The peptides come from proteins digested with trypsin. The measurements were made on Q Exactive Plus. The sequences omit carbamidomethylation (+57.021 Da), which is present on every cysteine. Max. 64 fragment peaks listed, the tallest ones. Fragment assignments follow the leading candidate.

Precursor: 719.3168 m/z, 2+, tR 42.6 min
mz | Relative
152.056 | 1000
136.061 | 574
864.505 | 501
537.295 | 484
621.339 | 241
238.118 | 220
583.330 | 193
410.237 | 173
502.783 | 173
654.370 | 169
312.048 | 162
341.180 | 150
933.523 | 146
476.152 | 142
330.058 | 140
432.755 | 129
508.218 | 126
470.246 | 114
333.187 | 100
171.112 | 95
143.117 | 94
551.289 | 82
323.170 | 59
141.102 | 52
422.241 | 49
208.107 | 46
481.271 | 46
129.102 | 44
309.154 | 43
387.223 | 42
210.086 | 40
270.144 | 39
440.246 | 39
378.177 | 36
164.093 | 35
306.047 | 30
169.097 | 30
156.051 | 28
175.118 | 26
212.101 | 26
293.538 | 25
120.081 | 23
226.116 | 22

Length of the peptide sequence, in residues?
Length: 13 residues.

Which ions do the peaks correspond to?
175.118 [y1] | 333.187 [y3] | 470.246 [y4] | 583.330 [y5] | 654.370 [y6] | 864.505 [y8] | 432.755 [y8(2+)] | 169.097 [b2] | 933.523 [y9-98] | 502.783 [y10-98(2+)] | 238.118 [b3-98] | 309.154 [b4-98] | 476.152 [b5-98] | 141.102 [a2]

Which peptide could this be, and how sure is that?
APS(ph)AS(ph)PLALHASR
Match probability: 99%